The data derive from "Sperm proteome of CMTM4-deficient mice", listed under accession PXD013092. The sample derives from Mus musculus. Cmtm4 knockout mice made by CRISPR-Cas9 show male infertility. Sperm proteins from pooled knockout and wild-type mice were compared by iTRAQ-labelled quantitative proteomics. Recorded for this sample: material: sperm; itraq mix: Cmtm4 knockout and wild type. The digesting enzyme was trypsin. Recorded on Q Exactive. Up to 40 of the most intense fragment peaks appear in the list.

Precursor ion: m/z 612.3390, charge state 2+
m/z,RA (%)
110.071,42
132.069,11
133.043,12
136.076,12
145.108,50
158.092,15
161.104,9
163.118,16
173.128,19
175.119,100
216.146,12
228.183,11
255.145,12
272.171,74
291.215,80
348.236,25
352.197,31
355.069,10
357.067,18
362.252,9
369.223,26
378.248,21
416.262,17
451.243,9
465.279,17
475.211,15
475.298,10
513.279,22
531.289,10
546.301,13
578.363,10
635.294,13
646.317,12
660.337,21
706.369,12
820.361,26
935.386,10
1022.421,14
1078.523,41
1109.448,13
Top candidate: [iTRAQ4plex]-ATAEEISSK[iTRAQ4plex]
Confidence in the match: 99%
Modified residues: an iTRAQ 4-plex tag on the N-terminus and an iTRAQ 4-plex tag on K9 | Molecular formula: C46[13C]6H90N12[15N]2O19 | Calculated monoisotopic mass: 1222.6649 Da | Error: -1.2 ppm | Bond coverage: 5 of 8 | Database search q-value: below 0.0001 | Species: Mus musculus
Fragment annotation:
y1: 291.215
intact tag: 145.108
y2: 378.248
y3: 465.279
b5: 646.317
b1: 216.146
y4: 578.363